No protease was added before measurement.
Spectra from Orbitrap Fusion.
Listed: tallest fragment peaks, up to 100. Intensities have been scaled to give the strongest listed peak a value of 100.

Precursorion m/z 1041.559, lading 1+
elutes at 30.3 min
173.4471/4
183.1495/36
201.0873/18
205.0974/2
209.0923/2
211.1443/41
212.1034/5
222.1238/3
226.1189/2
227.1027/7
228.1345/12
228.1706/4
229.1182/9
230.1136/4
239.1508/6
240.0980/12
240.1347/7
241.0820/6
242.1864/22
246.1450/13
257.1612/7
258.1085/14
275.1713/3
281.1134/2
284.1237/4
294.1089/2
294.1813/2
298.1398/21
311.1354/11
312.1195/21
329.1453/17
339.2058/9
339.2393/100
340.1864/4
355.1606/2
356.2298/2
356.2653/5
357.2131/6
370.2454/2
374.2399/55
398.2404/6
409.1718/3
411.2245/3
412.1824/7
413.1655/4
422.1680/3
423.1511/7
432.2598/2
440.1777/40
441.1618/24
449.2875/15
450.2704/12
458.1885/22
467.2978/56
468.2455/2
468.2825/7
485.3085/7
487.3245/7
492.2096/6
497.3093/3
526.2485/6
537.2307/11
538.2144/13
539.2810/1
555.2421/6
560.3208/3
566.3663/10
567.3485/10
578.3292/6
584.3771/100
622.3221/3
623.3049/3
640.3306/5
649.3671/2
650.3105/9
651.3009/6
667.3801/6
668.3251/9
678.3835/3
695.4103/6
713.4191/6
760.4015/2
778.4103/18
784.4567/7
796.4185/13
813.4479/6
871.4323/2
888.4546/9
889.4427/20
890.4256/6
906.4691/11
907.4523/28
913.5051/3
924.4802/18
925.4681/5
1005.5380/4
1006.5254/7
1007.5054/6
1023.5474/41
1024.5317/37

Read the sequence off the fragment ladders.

The uncharged mass of the precursor at m/z 1041.559 (1+) is 1040.552 Da.

y series, C-terminal residue first, counted from water plus a proton (19.018):
y2 246.1450: +227.1272 = a gap that could be A + R, or L/I + N, or Q + V
y3 374.2399: +128.0949 = K
y4 487.3245: +113.0846 = L/I
y5 584.3771: +97.0526 = P
y6 713.4191: +129.0420 = E
y7 784.4567: +71.0376 = A
y8 913.5051: +129.0484 = E
Gap from the last y ion to MH+: 128.05 = Q

b ladder, read from the N-terminal end, beginning with a proton (1.007):
b2 258.1085: +257.1012 = a gap that could be A + W, or E + Q
b3 329.1453: +71.0368 = A
b4 458.1885: +129.0432 = E
b5 555.2421: +97.0536 = P
b6 668.3251: +113.0830 = L/I
b7 796.4185: +128.0934 = K
b8 924.4802: +128.0617 = Q
Beyond the last b ion, up to the whole peptide (MH+, less water): 99.07 = V

The matched sequence, QEAEPLKQV, has a theoretical mass of 1040.550 Da. The mass differences alone cannot distinguish L from I.

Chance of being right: 0.99
Annotation: y2 (246.1450), y3 (374.2399), y4 (487.3245), y5 (584.3771), y6 (713.4191), y7 (784.4567), y8 (913.5051), b2 (258.1085), b3 (329.1453), b4 (458.1885), b5 (555.2421), b6 (668.3251), b7 (796.4185), b8 (924.4802), y2-H2O (228.1345), y3-H2O (356.2298), y5-NH3 (567.3485), y6-H2O (695.4103), b4-H2O (440.1777), b4-NH3 (441.1618), b5-H2O (537.2307), b5-NH3 (538.2144), b6-H2O (650.3105), b6-NH3 (651.3009), b7-H2O (778.4103), b8-H2O (906.4691), b8-NH3 (907.4523), a2 (230.1136), a6 (640.3306), precursor-H2O (1023.5474), precursor-NH3 (1024.5317), PL-CO internal (183.1495), EA internal (201.0873), EP-H2O internal (209.0923), PL internal (211.1443), EP internal (227.1027), LK internal (242.1864), KQ internal (257.1612), AEP internal (298.1398), PLK internal (339.2393), EPL internal (340.1864), LKQ internal (370.2454), AEPL internal (411.2245), PLKQ internal (467.2978), EPLK internal (468.2825)